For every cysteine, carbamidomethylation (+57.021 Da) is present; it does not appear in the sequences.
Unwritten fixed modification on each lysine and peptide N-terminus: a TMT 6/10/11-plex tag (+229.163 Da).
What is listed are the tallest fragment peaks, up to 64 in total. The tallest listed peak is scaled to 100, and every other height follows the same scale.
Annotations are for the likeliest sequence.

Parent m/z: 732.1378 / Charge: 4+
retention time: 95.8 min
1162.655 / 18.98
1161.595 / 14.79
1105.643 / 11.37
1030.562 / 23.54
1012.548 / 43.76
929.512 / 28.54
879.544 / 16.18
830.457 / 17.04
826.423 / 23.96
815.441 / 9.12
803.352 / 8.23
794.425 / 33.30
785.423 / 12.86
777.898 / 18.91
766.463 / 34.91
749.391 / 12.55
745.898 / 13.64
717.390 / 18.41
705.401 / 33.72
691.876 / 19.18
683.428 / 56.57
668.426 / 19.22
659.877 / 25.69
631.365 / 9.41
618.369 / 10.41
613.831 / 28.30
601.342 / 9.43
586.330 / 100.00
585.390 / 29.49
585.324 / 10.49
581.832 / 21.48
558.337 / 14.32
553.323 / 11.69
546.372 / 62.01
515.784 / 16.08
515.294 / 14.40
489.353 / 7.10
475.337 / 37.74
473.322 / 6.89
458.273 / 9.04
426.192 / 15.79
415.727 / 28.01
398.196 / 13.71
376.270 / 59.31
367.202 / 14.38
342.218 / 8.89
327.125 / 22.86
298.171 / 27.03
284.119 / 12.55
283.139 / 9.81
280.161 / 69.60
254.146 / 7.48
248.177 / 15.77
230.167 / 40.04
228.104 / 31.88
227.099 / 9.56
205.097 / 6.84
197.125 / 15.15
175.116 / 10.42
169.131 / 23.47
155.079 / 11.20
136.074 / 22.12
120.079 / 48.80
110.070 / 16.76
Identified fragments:
m/z 376.27: y1 +K
m/z 475.34: y2 +V
m/z 546.37: y3 +A
m/z 683.43: y4 +H
m/z 342.22: y4 2+
m/z 585.32: y8 2+
m/z 613.83: y9 2+ +G
m/z 691.88: y11 2+ +GV
m/z 749.39: y12 2+ +D
m/z 777.90: y13 2+ +G
m/z 826.42: y14 2+ +P
m/z 458.27: b2 +VE
m/z 515.29: b3 +G
m/z 586.33: b4 +A
m/z 929.51: b7 +FPV
m/z 1030.56: b8 +T
m/z 1161.60: b9 +M
m/z 766.46: y5-CH4SO
m/z 879.54: y6-CH4SO
m/z 1105.64: y8-CH4SO
m/z 553.32: y8-CH4SO 2+
m/z 1162.66: y9-CH4SO
m/z 581.83: y9-CH4SO 2+
m/z 659.88: y11-CH4SO 2+
m/z 717.39: y12-CH4SO 2+
m/z 745.90: y13-CH4SO 2+
m/z 794.43: y14-CH4SO 2+
m/z 1012.55: b8-H2O
m/z 558.34: a4
m/z 155.08: internal PG
m/z 169.13: internal PV-CO
m/z 197.13: internal PV
m/z 227.10: internal PE
m/z 254.15: internal VGP
m/z 280.16: internal PVT-H2O
m/z 284.12: internal GPE
m/z 298.17: internal PVT
m/z 327.13: internal PGDG
m/z 426.19: internal PGDGV
m/z 110.07: imm(H)
m/z 120.08: imm(F)
m/z 230.17: whole tag
Plausible peptides:
  VEGAFPVTMLPGDGVGPELM(+15.99)HAVK | 99%
Modifications: oxidation on M20
Chemical formula: C126[13C]8H215N29[15N]2O37S2
Precursor mass error: -11.1 ppm
Matched intensity: 76%
Backbone bonds with an ion: 16 of 23
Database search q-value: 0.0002
Source protein: Isocitrate dehydrogenase [NAD] subunit, mitochondrial (Idh3b, Q91VA7)
Neutral mass: 2924.522 Da
Order not fixed by the main ion series: V1-E2, F5-V7, G14-V15, P17-M20

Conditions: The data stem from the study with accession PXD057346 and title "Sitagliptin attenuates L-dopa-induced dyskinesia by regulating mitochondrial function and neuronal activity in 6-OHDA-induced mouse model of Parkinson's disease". Source organism: Mus musculus. Conditions of this sample: run type: fraction series; material: striatum; mixed conditions: vehicle + L-dopa and sitagliptin + L-dopa; fraction: fraction 05. The digesting enzyme was trypsin. Instrument = Orbitrap Exploris 240; fragmentation = HCD.